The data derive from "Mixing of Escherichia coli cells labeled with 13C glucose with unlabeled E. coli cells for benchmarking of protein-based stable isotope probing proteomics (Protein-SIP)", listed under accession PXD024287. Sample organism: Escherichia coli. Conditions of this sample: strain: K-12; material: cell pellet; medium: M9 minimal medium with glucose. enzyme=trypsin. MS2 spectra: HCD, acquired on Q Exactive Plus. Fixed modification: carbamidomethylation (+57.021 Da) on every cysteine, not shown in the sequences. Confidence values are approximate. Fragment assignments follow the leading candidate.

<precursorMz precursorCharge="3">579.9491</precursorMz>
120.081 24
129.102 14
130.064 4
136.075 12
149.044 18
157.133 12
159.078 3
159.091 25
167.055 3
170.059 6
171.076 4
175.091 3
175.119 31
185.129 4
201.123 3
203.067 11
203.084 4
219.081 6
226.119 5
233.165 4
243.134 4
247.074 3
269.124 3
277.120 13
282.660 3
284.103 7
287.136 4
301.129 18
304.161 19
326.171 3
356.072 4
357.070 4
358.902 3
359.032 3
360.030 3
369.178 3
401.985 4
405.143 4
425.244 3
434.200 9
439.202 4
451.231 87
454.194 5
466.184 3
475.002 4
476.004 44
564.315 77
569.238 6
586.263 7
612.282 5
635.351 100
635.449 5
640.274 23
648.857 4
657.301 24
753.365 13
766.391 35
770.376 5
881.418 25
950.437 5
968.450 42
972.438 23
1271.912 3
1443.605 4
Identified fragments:
y1 +R	175.119
y2 +E	304.161
y3 +F	451.231
y3++	226.119
y4 +L	564.315
y4++	282.660
y5 +A	635.351
y6 +M	766.391
y7 +D	881.418
y8 +S	968.450
b2 +WN	301.129
b5 +LGD	586.263
b6 +A	657.301
b7 +L	770.376
b9 +SD	972.438
y2-NH3	287.136
y3-NH3	434.200
y8-H2O	950.437
b2-NH3	284.103
b5-NH3	569.238
b6-NH3	640.274
b7-NH3	753.365
int. AL-CO	157.133
int. MA-CO	175.091
int. AL	185.129
int. LS	201.123
int. SD	203.067
int. MA	203.084
int. DM-CO	219.081
int. DM	247.074
int. FE	277.120
int. SDMA	405.143
imm(F)	120.081
imm(W)	159.091
Peptide call: WNLGDALSDMALFER
Probability correct: 99%
PTMs: none | Calculated monoisotopic mass: 1736.8192 Da | Precursor error: +3.6 ppm | Backbone bonds with an ion: 11 of 14 | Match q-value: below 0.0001 | From protein: Hydroxamate siderophore receptor FhuE (fhuE, P16869) | Residues: 143-157 | Protein's organism: Escherichia coli | Measured neutral mass: 1736.825 Da